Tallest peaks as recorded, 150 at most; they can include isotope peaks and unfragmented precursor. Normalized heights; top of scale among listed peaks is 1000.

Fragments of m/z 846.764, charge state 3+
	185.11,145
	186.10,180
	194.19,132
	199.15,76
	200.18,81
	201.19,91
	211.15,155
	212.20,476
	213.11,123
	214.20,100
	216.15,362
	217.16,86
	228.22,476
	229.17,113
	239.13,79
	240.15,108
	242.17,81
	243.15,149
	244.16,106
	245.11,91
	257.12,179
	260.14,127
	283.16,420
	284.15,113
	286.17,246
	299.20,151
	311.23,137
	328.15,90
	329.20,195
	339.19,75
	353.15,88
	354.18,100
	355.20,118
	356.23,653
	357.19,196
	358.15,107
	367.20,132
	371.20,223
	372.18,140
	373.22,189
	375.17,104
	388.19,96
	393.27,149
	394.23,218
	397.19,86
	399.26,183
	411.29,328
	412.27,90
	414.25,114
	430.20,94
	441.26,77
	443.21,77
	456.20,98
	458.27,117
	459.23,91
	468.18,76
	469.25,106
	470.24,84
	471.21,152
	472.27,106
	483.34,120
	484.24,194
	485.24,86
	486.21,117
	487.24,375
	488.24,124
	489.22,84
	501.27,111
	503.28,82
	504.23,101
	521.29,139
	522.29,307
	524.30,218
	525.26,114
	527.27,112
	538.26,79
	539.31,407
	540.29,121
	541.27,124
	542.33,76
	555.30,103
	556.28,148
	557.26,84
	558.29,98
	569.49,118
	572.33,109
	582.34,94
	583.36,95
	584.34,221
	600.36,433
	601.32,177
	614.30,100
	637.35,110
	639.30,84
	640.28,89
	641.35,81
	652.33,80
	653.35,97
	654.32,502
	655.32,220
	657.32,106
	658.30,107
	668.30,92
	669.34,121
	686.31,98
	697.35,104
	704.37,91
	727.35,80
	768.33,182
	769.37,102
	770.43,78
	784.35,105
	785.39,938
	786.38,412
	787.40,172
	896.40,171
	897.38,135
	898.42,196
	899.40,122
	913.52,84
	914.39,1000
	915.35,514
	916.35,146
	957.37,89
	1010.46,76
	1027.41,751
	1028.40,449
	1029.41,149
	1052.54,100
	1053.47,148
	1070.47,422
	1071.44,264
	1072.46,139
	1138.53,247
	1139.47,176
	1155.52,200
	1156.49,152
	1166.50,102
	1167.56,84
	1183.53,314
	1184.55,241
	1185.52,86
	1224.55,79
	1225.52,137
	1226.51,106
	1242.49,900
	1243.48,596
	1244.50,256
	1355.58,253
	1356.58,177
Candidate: VQQMIGQIDGLISQLEMDQQAGK[Label:13C(6)15N(2)]
Est. probability: 0.99
Alternatives: none
Molecular formula: C100[13C]6H180N28[15N]2O37S2 | Calculated monoisotopic mass: 2537.2709 Da | Explained intensity: 54% | Cleavages seen: 17 of 22 | Observed mass: 2537.270 Da | Order taken from the database: V1-Q2, Q7-I8, D9-G10, E16-M17, G22-K23
Interpreted peaks:
  212.20 y2
  283.16 y3
  411.29 y4
  539.31 y5
  654.32 y6
  914.39 y8
  1027.41 y9
  1155.52 y10
  1242.49 y11
  1355.58 y12
  228.22 b2
  356.23 b3
  487.24 b4
  600.36 b5
  657.32 b6
  898.42 b8
  1070.47 b10
  394.23 y4-NH3
  521.29 y5-H2O
  522.29 y5-NH3
  896.40 y8-H2O
  1010.46 y9-NH3
  1138.53 y10-NH3
  1224.55 y11-H2O
  211.15 b2-NH3
  339.19 b3-NH3
  469.25 b4-H2O
  582.34 b5-H2O
  639.30 b6-H2O
  1052.54 b10-H2O
  1053.47 b10-NH3
  200.18 a2
  328.15 a3
  768.33 b7-NH3 or y7-NH3
  785.39 y7 or b7
  1183.53 b11 or b22-H2O++
  357.19 b3 isotope
  412.27 y4 isotope
  488.24 b4 isotope
  540.29 y5 isotope
  601.32 b5 isotope
  655.32 y6 isotope
  899.40 b8 isotope
  915.35 y8 isotope
  1028.40 y9 isotope
  1071.44 b10 isotope
  1139.47 y10-NH3 isotope
  1156.49 y10 isotope
  1243.48 y11 isotope
  1356.58 y12 isotope

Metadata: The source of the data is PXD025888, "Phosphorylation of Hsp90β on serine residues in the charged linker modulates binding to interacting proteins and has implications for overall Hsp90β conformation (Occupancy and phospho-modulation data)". The sample material stems from Homo sapiens. The spectra were recorded on Orbitrap Fusion. Low-resolution MS/MS; allow 0.5 m/z on fragment masses.